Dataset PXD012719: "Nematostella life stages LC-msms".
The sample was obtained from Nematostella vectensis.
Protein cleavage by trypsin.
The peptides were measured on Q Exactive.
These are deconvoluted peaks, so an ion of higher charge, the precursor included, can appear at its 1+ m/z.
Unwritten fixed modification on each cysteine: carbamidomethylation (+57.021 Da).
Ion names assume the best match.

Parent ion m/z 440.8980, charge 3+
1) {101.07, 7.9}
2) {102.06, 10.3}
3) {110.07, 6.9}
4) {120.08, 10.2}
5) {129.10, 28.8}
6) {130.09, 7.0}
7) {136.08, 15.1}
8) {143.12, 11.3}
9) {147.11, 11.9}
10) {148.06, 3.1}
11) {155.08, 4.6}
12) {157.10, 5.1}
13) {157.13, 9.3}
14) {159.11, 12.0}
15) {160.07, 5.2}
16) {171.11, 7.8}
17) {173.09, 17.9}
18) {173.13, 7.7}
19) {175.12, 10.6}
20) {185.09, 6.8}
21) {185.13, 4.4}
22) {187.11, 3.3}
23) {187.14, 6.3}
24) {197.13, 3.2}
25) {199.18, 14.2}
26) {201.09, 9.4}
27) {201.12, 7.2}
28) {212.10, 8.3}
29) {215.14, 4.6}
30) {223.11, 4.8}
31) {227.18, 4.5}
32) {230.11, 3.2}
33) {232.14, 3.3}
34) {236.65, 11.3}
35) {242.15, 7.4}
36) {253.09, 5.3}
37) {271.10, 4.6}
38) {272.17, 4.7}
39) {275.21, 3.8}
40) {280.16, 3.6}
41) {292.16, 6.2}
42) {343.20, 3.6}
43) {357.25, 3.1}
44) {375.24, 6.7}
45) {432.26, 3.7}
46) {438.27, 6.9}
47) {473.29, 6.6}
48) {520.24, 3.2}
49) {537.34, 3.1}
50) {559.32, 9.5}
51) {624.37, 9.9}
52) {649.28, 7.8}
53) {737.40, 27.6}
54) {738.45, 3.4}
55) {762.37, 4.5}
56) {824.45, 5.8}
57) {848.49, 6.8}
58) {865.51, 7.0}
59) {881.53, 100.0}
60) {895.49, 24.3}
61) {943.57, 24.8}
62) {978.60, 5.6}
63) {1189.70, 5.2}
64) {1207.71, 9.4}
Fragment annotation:
- 175.12: y1 +R
- 375.24: y3 +SL
- 236.65: y4++ +P
- 559.32: y5 +S
- 280.16: y5++
- 520.24: b4
- 649.28: b5 +E
- 762.37: b6 +L
- 102.06: imm E
- 120.08: imm F
Suggested sequence: KFEDELSPSLR [90%]
Mods: none
Theoretical neutral mass: 1319.6721 Da
Mass error: +0.0 ppm
Matched intensity: 13%
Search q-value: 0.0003
Protein match: Peptidyl-prolyl cis-trans isomerase (NEMVEDRAFT_v1g232984, A7SBP4)
Location: 70-80
Species: Nematostella vectensis
Order taken from the database: K1-D4, S9-L10